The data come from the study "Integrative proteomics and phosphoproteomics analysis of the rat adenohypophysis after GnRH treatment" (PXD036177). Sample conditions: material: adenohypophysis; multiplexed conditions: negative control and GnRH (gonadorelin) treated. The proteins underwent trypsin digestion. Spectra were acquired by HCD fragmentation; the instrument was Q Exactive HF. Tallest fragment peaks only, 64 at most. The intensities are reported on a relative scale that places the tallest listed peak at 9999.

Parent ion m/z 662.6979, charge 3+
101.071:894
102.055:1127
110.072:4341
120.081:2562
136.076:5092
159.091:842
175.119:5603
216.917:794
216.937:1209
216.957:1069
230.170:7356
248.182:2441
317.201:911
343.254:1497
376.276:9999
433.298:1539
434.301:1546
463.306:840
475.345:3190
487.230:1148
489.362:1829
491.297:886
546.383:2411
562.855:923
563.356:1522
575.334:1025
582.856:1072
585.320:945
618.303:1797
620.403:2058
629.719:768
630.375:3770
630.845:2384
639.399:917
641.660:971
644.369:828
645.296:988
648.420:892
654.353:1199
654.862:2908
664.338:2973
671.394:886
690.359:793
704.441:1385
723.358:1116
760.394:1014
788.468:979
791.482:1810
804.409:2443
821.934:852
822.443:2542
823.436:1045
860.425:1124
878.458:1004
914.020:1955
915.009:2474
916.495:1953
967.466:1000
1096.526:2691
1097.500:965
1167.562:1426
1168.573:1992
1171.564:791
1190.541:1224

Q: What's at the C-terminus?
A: The residue is lysine (K).

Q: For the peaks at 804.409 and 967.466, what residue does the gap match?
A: gap=163.057; residue=tyrosine (Y); residue mass=163.063

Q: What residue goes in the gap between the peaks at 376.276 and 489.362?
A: Gap of 113.086 observed, consistent with residue mass 113.084 for leucine or isoleucine (L/I).

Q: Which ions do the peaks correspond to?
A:
mz,ion
102.06,imm E
136.08,imm Y
230.17,cleaved tag
376.28,y1
489.36,y2
575.33,b3
690.36,b4
704.44,y5
791.48,y6
804.41,b5
967.47,b6
1096.53,b7

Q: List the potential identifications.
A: [TMT6plex]-TLMDNYEVSGGTIK[TMT6plex]
Assignment confidence: 90%